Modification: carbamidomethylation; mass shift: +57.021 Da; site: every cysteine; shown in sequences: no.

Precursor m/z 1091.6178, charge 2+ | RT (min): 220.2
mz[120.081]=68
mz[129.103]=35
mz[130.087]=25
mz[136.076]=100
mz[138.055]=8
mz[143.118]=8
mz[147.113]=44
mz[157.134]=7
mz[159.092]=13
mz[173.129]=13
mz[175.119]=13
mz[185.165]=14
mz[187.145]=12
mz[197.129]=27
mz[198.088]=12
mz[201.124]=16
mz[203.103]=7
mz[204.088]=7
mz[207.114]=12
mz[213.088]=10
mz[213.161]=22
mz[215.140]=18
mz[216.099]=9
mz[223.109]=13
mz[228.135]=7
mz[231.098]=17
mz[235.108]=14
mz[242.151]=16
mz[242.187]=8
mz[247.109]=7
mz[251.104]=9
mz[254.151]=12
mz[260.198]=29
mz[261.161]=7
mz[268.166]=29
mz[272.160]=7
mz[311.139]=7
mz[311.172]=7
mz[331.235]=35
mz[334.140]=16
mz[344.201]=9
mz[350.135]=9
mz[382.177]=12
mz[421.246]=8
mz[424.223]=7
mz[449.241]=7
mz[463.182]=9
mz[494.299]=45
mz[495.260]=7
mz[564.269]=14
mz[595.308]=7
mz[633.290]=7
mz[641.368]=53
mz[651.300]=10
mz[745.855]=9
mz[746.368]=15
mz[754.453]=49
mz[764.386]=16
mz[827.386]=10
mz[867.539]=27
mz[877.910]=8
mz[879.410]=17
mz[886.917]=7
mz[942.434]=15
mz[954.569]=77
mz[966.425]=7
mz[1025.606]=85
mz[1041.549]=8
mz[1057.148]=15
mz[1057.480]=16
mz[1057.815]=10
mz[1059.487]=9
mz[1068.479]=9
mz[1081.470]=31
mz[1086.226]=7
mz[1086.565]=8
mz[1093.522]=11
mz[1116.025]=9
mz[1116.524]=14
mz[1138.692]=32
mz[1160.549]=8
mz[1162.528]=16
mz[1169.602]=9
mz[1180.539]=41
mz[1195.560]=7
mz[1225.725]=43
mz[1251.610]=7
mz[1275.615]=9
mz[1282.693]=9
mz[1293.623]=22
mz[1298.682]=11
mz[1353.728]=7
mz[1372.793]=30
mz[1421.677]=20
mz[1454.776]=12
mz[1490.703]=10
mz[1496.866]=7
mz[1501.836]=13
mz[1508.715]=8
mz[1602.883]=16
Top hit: IVMIGTLTALQWFIYDAVK (99%)
Mods: none; Chemical formula: C105H164N22O26S; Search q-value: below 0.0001; Protein match: Phosphate carrier protein, mitochondrial (733022, Q1HPL2); Residues: 311-329; Taxon: Bombyx mori; Measured neutral mass: 2181.221 Da
Labelled peaks:
147.113: y1 +K
595.308: y5
1041.549: y8 +WFI
1169.602: y9 +Q
1282.693: y10 +L
1353.728: y11 +A
1454.776: y12 +T
213.161: b2 +IV
344.201: b3 +M
129.103: y1-H2O
130.087: y1-NH3
185.165: a2
120.081: imm(F)
136.076: imm(Y)
159.092: imm(W)
Probably mixed in: LTAYDSLDSDVLQSYTEFSLASLLFYALK (3+), giving b2 215.140, y2 260.198, y3 331.235, b4 449.241, y4 494.299, b5 564.269, y5 641.368, b6 651.300, y6 754.453, b7 764.386, y7 867.539, b8 879.410, y8 954.569, y9 1025.606, b10 1081.470, y10 1138.692, b11 1180.539, y11 1225.725, b12 1293.623, y12 1372.793, b13 1421.677, y13 1501.836, b14 1508.715, y14 1602.883

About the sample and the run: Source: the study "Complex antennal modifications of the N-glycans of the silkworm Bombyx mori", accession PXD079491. Taxon: Bombyx mori. Experimental condition: extract: HILIC glycopeptide enrichment, trypsin in-solution digest. Digestion of the proteins employed trypsin. The measurements used Q Exactive HF as the mass spectrometer and HCD for fragmentation.